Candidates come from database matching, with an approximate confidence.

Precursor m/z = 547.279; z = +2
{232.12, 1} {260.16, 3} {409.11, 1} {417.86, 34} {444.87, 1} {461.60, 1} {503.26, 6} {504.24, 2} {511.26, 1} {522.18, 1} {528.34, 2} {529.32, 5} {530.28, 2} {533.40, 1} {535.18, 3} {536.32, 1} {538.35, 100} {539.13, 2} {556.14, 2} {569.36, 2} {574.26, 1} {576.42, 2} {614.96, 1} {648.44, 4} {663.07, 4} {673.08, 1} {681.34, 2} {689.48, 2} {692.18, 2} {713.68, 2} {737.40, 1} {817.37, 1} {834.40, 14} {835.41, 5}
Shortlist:
1) QMPSFGWLK (confident)
Chemical formula: C52H76N12O12S | Bonds covered: 3 of 8 | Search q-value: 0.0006 | Order not fixed by the main ion series: Q1-M2, P3-F5, W7-K9
Marked peaks: y4 (503.26), y7++ (417.86), b6 (648.44), b7 or y7 (834.40), p-H2O++ (538.35), y4 isotope (504.24)

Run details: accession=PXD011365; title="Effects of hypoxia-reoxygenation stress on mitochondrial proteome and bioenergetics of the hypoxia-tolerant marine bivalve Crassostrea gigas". Taxonomy: Magallana gigas. The protease here was trypsin. Expect fragment mass errors of up to 0.5 m/z.